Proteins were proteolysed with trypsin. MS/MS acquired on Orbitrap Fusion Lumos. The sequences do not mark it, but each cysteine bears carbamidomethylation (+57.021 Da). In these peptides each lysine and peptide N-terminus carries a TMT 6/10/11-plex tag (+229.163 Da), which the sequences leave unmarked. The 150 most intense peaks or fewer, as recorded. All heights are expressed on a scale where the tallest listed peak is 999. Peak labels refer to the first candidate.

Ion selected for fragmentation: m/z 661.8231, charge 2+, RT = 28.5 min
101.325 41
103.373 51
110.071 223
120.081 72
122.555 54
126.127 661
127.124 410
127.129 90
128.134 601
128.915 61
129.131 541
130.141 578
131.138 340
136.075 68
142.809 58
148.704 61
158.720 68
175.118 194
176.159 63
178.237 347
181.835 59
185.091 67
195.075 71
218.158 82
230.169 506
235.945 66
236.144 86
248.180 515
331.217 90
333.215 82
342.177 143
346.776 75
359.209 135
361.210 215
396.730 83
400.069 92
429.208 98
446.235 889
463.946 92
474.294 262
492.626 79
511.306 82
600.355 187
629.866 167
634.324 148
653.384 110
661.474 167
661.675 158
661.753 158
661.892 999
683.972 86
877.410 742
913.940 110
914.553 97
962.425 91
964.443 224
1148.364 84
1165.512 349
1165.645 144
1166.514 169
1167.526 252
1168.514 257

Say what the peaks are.
y1 at 175.12 | y4 at 446.24 | y8 at 962.43 | b1 at 361.21 | b2 at 474.29 | b3 at 634.32 | b5 at 877.41 | b6 at 964.44 | y3-NH3 at 342.18 | y4-NH3 at 429.21 | a1 at 333.22 | whole tag at 230.17 | reporter ion at 126.13 | reporter ion at 127.12 | reporter ion at 127.13 | reporter ion at 128.13 | reporter ion at 129.13 | reporter ion at 130.14 | reporter ion at 131.14

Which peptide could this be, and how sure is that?
MLCQDSPSR
Match confidence: secure

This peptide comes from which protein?
Serpin domain-containing protein (SERPINB9, A0ABI7XTT4), residues 90 to 98.

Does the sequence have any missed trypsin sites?
None present.